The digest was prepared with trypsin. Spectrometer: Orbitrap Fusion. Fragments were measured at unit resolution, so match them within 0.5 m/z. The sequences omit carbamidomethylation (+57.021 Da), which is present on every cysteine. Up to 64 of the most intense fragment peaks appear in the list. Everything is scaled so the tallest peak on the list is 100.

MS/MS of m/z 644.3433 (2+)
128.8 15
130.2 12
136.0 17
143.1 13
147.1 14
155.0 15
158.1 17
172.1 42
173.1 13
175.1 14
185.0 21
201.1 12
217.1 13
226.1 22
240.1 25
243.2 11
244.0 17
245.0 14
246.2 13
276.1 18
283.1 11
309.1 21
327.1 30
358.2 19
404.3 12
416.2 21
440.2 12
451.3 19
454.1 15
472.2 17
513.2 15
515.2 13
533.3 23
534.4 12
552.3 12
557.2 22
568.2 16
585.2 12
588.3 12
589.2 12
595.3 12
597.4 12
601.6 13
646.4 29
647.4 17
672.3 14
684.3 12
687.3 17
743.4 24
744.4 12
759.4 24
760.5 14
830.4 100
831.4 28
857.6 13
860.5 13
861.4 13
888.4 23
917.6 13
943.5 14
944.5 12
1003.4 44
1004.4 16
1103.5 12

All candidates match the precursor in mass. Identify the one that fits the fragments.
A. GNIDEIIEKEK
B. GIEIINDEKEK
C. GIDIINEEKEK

Option: A; peptide: GNIDEIIEKEK.

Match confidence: 0.99
Fragment assignments:
y8: 1003.4
b2: 172.1
y5: 646.4
y6: 759.4
y7: 888.4
y4: 533.3
y2: 276.1
y8+i: 1004.4
b2-NH3: 155.0
y1: 147.1
y6+i: 760.5
y4-H2O: 515.2
y3: 404.3